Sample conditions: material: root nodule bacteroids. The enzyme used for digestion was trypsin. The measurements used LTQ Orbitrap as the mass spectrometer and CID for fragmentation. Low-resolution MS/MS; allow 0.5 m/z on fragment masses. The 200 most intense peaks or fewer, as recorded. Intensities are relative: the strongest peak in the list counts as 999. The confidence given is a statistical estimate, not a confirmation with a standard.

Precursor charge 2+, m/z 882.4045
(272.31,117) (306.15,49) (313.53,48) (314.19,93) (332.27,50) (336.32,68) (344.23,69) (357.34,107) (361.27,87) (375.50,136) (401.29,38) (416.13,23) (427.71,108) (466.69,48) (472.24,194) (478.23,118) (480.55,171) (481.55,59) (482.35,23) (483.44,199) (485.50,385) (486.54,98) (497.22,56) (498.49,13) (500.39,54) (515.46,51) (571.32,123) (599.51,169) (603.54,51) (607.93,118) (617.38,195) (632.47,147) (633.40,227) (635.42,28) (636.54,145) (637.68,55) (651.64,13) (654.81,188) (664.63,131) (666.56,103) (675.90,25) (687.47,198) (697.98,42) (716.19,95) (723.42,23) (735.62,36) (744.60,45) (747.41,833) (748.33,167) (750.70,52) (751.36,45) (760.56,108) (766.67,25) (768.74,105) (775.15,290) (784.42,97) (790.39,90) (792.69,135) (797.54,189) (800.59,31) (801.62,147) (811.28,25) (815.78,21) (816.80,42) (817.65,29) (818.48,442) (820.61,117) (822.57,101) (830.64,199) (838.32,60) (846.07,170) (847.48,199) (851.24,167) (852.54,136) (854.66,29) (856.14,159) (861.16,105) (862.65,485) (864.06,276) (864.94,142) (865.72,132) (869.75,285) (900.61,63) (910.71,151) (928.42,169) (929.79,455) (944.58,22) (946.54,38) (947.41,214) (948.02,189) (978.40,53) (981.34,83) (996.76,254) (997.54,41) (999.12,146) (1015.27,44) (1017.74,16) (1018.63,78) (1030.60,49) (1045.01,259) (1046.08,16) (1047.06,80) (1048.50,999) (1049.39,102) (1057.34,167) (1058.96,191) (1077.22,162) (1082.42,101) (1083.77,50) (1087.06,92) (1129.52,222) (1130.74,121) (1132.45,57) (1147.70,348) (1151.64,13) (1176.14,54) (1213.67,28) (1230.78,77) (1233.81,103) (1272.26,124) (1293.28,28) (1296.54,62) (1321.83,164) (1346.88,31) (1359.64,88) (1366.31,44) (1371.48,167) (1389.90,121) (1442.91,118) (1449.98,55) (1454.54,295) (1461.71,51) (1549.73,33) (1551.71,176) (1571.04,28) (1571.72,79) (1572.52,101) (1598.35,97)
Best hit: SEATDLVTEADEQAER
Match probability: 0.90
Molecular formula: C70H114N20O33; Monoisotopic mass: 1762.7857 Da; Share of listed intensity explained: 23%; Backbone bonds with an ion: 6 of 15; Measured neutral mass: 1762.794 Da
Peak identities:
y5	632.47
y6 +D	747.41
y7 +A	818.48
y8 +E	947.41
y9 +T	1048.50
y10 +V	1147.70
b6	617.38
b9 +VTE	946.54
b11 +AD	1132.45
y9-18	1030.60
b9-18	928.42
b15-18	1571.72
a4	361.27
y6 13C	748.33
y9 13C	1049.39